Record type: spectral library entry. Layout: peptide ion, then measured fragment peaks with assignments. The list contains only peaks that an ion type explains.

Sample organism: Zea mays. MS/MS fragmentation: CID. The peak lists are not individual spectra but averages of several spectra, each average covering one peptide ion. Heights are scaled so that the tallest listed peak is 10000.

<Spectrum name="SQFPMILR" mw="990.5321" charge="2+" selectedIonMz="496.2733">
<ms2>
<Peak mz="216.095" intensity="646" ann="b2"/>
<Peak mz="342.176" intensity="399" ann="PMI internal"/>
<Peak mz="363.158" intensity="241" ann="b3"/>
<Peak mz="384.251" intensity="117" ann="y3-17"/>
<Peak mz="401.281" intensity="374" ann="y3"/>
<Peak mz="455.256" intensity="155" ann="PMIL internal"/>
<Peak mz="489.242" intensity="114" ann="FPMI internal"/>
<Peak mz="532.320" intensity="991" ann="y4"/>
<Peak mz="612.343" intensity="533" ann="y5-17"/>
<Peak mz="629.370" intensity="10000" ann="y5"/>
<Peak mz="759.410" intensity="267" ann="y6-17"/>
<Peak mz="776.437" intensity="5742" ann="y6"/>
<Peak mz="887.469" intensity="917" ann="y7-17"/>
</ms2>
</Spectrum>
Match confidence: high, 99%

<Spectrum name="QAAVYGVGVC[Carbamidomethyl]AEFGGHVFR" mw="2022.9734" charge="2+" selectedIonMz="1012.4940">
<ms2>
<Peak mz="182.086" intensity="2693" ann="b2-18"/>
<Peak mz="253.119" intensity="3162" ann="b3-18"/>
<Peak mz="352.195" intensity="2996" ann="b4-18"/>
<Peak mz="370.198" intensity="7586" ann="b4"/>
<Peak mz="421.247" intensity="3574" ann="y3"/>
<Peak mz="516.231" intensity="3187" ann="b5-17"/>
<Peak mz="533.262" intensity="5000" ann="b5"/>
<Peak mz="558.304" intensity="6240" ann="y4"/>
<Peak mz="573.253" intensity="3078" ann="b6-17"/>
<Peak mz="590.278" intensity="9562" ann="b6"/>
<Peak mz="655.313" intensity="2612" ann="y6-17"/>
<Peak mz="661.355" intensity="4534" ann="a7"/>
<Peak mz="689.354" intensity="7530" ann="b7"/>
<Peak mz="728.360" intensity="4287" ann="b8-18"/>
<Peak mz="746.354" intensity="3600" ann="b8"/>
<Peak mz="819.416" intensity="2996" ann="y7"/>
<Peak mz="827.879" intensity="7064" ann="y15^2"/>
<Peak mz="845.434" intensity="4315" ann="b9"/>
<Peak mz="931.430" intensity="1814" ann="y8-17"/>
<Peak mz="1003.469" intensity="4343" ann="precursor-18^2"/>
<Peak mz="1003.974" intensity="9315" ann="precursor-17^2"/>
<Peak mz="1004.459" intensity="10000" ann="precursor-17^2 M+1"/>
<Peak mz="1179.515" intensity="3187" ann="y10"/>
<Peak mz="1278.578" intensity="4012" ann="y11"/>
<Peak mz="1335.622" intensity="5662" ann="y12"/>
<Peak mz="1434.692" intensity="2556" ann="y13"/>
</ms2>
</Spectrum>
Match confidence: high, 99%

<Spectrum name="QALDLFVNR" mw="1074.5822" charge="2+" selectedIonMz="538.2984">
<ms2>
<Peak mz="371.195" intensity="511" ann="y3-17"/>
<Peak mz="388.225" intensity="3525" ann="y3"/>
<Peak mz="411.182" intensity="4619" ann="b4-17"/>
<Peak mz="524.265" intensity="1449" ann="b5-17"/>
<Peak mz="535.291" intensity="10000" ann="y4"/>
<Peak mz="631.354" intensity="756" ann="y5-17"/>
<Peak mz="648.372" intensity="5444" ann="y5"/>
<Peak mz="745.394" intensity="1091" ann="y6-18"/>
<Peak mz="763.398" intensity="6733" ann="y6"/>
</ms2>
</Spectrum>
Match confidence: high, 99%